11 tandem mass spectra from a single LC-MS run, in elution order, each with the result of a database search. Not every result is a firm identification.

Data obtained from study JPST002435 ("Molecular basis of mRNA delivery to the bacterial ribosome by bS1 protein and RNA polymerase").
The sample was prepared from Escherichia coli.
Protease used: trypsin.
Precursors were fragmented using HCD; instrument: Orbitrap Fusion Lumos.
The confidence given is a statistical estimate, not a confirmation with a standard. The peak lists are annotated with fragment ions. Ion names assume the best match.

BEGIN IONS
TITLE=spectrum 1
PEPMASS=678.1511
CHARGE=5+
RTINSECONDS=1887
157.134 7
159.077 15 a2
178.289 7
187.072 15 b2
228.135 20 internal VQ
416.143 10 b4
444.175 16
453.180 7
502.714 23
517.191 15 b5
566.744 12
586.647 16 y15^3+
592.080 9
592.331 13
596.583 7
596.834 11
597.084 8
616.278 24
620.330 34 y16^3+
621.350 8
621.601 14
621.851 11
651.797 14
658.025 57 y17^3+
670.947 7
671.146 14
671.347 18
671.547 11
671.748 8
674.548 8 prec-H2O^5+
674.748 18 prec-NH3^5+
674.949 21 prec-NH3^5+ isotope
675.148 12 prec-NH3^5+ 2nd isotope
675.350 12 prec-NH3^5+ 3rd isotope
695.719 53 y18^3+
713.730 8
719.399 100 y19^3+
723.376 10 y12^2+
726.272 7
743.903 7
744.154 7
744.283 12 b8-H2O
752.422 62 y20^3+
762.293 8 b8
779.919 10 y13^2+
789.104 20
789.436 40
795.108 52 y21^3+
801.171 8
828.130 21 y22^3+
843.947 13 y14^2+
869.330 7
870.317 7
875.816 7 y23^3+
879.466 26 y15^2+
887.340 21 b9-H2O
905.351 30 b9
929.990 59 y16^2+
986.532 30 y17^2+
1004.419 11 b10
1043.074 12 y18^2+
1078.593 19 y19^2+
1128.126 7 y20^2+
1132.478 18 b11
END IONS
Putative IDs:
1. DANDTGSTE(me)VQVALLTAQINHLQGHFAEHKK (prob. 90%)

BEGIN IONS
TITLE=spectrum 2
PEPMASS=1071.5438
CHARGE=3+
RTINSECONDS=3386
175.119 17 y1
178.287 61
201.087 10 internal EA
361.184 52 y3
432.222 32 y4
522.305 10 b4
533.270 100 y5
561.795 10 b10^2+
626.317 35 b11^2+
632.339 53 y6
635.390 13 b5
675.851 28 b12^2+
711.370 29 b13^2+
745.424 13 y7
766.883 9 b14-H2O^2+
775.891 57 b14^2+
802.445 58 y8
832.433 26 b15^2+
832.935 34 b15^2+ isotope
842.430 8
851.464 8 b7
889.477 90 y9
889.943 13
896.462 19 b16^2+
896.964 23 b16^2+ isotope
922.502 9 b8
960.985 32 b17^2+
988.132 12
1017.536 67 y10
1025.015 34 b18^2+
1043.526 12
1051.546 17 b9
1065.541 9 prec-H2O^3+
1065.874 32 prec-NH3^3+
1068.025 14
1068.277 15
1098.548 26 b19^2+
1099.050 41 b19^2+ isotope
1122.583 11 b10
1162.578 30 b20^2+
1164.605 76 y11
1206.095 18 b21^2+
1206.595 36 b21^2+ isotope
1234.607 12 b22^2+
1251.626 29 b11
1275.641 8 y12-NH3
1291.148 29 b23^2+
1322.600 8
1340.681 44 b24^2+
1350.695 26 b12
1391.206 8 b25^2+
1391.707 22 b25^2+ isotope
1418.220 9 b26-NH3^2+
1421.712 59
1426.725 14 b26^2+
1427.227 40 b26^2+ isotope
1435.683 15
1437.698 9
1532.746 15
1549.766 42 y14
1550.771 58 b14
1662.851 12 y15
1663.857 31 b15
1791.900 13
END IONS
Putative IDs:
1. KHE(me)IISEAEAEVAEIQEQFQSGLVTAGER (prob. 70%)
2. K(me)HEIISEAEAEVAEIQEQFQSGLVTAGER (prob. 15%)
These differ only in where the modification sits.

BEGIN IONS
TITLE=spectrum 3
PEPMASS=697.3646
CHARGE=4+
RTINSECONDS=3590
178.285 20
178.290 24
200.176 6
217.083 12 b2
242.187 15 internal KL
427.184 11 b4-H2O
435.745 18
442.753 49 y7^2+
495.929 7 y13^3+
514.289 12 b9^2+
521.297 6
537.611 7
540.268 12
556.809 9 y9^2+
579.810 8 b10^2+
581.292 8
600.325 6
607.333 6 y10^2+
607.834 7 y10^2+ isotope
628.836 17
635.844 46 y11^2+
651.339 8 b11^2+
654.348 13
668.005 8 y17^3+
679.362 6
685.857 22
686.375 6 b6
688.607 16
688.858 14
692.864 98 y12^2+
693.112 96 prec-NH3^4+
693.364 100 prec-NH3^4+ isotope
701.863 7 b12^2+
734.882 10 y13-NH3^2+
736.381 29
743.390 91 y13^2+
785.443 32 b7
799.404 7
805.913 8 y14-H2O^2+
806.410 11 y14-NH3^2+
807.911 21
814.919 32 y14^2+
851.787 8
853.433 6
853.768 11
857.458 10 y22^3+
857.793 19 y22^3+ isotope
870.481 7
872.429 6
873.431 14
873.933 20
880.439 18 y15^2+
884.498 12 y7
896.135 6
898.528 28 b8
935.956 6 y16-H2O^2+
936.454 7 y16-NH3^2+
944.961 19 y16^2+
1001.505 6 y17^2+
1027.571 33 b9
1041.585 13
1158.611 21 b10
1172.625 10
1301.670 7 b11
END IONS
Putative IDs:
1. TDLDKLVIEME(me)TNGTIDPE(me)EAIRR (prob. 25%)
2. TDLDKLVIEME(me)TNGTIDPEE(me)AIRR (prob. 25%)
3. TDLDKLVIEME(me)TNGTIDPEEAIR(me)R (prob. 10%)
4. TDLDKLVIE(me)METNGTIDPEE(me)AIRR (prob. 10%)
These differ only in where the modification sits.

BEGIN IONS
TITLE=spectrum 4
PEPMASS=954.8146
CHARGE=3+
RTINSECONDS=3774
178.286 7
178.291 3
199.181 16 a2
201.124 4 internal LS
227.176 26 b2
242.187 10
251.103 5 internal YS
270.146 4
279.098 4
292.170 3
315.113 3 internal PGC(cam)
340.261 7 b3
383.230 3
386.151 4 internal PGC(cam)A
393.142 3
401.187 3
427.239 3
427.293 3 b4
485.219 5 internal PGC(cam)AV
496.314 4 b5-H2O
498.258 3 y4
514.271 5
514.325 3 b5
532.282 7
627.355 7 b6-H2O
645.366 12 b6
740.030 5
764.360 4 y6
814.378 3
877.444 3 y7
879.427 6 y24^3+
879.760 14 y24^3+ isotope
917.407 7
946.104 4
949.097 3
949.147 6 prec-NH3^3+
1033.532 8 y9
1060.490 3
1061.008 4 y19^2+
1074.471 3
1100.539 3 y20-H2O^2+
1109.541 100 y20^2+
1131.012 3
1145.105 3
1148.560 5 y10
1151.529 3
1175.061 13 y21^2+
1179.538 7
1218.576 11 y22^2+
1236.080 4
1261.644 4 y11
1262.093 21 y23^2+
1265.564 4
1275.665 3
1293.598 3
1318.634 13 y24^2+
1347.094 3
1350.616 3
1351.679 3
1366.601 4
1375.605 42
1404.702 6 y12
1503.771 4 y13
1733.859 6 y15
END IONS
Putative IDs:
1. ILLSSMPGC(cam)AVTEVE(me)IDGVLHEYSTK (prob. 90%)

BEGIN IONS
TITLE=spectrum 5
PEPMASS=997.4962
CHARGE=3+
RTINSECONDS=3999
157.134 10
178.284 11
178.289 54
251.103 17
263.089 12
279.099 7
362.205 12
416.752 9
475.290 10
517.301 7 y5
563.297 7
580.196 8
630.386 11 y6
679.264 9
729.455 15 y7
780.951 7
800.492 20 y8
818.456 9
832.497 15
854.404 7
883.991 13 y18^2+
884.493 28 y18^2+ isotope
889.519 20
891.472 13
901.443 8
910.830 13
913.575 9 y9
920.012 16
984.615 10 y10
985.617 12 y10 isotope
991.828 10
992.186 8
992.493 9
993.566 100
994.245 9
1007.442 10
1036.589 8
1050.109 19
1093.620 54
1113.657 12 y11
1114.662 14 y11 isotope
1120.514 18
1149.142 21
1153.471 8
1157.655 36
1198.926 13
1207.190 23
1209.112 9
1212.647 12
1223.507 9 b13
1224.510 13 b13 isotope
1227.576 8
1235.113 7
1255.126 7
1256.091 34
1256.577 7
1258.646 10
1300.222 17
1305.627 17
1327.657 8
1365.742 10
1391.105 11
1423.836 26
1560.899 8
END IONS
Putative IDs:
1. GMNTAVGDEGGYAPNLGSNAEALAVIAEAVK as its M+1 isotope (prob. 85%)

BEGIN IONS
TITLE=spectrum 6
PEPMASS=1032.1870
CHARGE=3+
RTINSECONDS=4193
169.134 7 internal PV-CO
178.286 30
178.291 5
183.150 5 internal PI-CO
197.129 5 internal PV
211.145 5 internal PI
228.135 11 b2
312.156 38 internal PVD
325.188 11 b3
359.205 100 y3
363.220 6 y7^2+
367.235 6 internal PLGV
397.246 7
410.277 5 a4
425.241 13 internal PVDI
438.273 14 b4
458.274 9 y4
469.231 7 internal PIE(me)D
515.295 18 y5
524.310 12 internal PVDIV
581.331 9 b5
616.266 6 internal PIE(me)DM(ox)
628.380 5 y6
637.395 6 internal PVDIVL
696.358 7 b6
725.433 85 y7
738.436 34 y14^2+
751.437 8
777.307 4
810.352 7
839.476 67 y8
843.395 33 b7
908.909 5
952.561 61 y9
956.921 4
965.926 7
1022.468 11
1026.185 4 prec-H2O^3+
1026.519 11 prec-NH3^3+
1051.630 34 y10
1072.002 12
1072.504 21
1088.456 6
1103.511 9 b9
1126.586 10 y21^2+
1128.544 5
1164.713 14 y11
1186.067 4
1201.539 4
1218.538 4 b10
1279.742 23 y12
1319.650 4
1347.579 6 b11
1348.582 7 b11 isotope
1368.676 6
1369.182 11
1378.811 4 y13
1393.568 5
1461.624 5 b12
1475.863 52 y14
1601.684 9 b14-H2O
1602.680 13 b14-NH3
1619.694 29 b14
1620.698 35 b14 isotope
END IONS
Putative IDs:
1. INPIE(me)DM(ox)PYDENGTPVDIVLNPLGVPSR (prob. 85%)

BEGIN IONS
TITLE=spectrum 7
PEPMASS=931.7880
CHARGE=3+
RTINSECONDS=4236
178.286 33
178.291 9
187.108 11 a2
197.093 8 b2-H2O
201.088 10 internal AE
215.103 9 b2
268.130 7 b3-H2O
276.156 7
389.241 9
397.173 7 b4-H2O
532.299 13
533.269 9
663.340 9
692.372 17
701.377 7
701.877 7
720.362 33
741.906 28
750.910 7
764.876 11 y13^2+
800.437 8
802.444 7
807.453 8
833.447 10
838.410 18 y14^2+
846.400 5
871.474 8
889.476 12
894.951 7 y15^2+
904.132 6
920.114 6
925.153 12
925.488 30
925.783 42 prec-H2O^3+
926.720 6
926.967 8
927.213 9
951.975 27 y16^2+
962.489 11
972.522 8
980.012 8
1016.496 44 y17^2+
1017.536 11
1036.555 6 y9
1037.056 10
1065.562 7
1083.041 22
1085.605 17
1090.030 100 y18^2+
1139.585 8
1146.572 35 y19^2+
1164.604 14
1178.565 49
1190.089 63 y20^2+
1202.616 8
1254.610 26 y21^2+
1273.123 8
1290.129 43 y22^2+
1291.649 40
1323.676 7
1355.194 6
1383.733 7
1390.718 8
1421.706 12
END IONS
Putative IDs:
1. E(me)AAESLFENLFFSE(me)DRYDLSAVGR (prob. 25%)
2. E(me)AAESLFENLFFSED(me)RYDLSAVGR (prob. 10%)
These differ only in where the modification sits.

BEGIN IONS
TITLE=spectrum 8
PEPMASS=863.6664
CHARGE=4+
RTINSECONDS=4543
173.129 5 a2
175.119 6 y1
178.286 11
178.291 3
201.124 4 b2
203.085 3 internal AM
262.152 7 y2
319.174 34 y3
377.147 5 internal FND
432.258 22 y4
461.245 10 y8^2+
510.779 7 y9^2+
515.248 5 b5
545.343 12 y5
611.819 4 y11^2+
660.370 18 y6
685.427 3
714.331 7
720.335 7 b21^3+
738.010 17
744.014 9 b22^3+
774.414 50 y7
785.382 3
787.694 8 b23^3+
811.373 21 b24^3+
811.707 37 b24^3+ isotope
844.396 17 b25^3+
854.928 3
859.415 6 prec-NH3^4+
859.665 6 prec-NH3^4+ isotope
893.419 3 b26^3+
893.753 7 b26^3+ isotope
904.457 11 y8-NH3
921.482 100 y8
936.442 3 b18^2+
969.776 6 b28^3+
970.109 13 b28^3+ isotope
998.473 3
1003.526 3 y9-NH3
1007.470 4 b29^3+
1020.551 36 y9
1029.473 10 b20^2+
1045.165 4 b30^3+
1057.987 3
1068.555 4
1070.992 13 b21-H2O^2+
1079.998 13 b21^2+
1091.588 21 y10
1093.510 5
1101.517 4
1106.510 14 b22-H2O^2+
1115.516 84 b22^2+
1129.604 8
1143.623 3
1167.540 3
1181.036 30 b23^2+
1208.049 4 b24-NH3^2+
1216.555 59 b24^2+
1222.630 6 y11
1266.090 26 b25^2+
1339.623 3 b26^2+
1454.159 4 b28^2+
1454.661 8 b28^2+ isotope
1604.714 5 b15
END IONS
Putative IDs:
1. SLEANN(deam)GHDGTWIAHPGLADTAMAVFNDILGSR (prob. 80%)

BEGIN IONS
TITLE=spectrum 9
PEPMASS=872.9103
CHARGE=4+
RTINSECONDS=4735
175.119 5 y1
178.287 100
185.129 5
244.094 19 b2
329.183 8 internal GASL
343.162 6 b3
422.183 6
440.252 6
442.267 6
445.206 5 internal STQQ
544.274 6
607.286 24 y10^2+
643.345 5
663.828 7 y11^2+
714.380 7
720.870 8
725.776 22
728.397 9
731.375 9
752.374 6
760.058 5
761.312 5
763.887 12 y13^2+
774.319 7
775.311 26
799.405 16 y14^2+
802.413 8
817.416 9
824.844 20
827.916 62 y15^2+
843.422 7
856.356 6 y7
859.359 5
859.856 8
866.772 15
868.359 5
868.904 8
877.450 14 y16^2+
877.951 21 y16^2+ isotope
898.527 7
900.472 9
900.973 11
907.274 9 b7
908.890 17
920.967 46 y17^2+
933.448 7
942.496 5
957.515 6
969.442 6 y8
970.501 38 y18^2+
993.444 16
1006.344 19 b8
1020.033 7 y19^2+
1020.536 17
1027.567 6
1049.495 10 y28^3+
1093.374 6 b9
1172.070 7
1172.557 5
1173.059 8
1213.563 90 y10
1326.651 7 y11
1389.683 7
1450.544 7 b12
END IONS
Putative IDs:
1. DQVDYM(ox)DVSTQQVVSVGASLIPFLEHDDANR plus an aluminium ion in place of three protons (+23.958 Da), site not determined (prob. 90%)

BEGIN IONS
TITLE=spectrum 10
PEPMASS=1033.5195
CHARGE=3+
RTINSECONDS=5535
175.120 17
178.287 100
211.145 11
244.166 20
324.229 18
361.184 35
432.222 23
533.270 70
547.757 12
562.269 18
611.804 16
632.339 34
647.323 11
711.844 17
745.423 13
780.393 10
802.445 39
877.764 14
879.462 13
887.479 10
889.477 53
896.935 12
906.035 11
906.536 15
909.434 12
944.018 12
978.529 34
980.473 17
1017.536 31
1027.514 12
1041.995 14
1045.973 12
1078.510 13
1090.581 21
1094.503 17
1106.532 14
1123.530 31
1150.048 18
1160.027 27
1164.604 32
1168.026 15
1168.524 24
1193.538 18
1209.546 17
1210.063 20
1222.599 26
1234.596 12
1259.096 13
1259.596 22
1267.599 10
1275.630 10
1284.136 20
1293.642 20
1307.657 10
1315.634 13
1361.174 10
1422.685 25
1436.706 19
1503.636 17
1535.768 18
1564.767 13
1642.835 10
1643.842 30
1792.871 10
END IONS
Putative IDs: no confident match

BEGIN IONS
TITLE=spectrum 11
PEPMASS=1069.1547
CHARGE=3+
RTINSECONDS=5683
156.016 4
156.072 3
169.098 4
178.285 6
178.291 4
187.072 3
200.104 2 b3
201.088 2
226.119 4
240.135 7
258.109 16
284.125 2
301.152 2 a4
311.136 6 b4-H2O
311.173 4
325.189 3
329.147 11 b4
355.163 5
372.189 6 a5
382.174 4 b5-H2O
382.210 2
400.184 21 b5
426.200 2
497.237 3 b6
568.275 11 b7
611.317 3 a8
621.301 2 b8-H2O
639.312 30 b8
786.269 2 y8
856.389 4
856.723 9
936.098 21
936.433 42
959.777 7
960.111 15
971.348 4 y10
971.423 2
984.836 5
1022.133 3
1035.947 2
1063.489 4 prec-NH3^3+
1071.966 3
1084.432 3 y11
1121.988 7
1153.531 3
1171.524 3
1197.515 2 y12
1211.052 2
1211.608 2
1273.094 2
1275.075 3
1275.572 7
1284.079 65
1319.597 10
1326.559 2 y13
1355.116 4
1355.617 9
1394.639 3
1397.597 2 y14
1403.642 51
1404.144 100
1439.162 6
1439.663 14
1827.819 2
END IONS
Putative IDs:
1. AAGEAPAAPQVTAEDASASLAELLNAGLGGSDNE, carrying a calcium ion in place of two protons (+37.947 Da) at an undetermined site (prob. 40%)